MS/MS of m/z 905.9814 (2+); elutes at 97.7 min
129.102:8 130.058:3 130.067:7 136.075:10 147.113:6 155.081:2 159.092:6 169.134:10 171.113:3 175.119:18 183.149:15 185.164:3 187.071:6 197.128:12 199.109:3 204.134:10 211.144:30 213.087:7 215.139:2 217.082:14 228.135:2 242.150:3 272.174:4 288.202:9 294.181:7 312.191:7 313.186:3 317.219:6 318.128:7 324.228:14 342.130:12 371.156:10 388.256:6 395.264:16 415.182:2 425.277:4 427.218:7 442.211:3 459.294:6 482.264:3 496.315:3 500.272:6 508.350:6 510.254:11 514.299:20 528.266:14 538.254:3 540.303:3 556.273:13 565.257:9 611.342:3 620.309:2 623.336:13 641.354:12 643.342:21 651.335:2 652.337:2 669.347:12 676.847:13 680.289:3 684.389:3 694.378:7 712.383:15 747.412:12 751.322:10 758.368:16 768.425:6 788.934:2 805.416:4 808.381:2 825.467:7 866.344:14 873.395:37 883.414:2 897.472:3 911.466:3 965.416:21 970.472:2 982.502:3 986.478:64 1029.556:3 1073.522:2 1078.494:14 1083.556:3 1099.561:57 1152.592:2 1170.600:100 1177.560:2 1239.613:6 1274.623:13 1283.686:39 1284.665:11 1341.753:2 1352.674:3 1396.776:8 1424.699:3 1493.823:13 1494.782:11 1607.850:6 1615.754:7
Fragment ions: y1 175.119, y2 288.202, y4 514.299, y5 643.342, y6 758.368, y7 873.395, y8 986.478, y9 1099.561, y10 1170.600, y11 1283.686, y12 1396.776, y13 1493.823, y13^2 747.412, b2 217.082, b3 318.128, b4 415.182, b5 528.266, b6 641.354, b7 712.383, b8 825.467, y10-18 1152.592, y14-18^2 788.934, b5-18 510.254, b6-18 623.336, b7-18 694.378, a5 500.272, a7 684.389, int(TP-28) 171.113, int(PL-28) 183.149, int(TP) 199.109, int(PL) 211.144, int(TPL-18) 294.181, int(TPL) 312.191, int(PLI) 324.228, int(DEP) 342.130, int(PLIA) 395.264, int(TPLI) 425.277, int(DTPL) 427.218, int(PLIAI) 508.350
Leading candidate: TDTPLIAILDDEPEIR - probable, 90%
Modified residues: none | Monoisotopic mass: 1809.9360 Da | Error: +6.8 ppm | Bonds covered: 13 of 15 | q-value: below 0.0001 | Organism: Paracoccus denitrificans

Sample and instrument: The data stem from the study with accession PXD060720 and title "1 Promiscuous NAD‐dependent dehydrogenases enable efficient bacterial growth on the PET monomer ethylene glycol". Origin (species): Paracoccus denitrificans SD1. The sample: material: cells. Digestion of the proteins employed trypsin. Instrument = Orbitrap Exploris 480; fragmentation = HCD.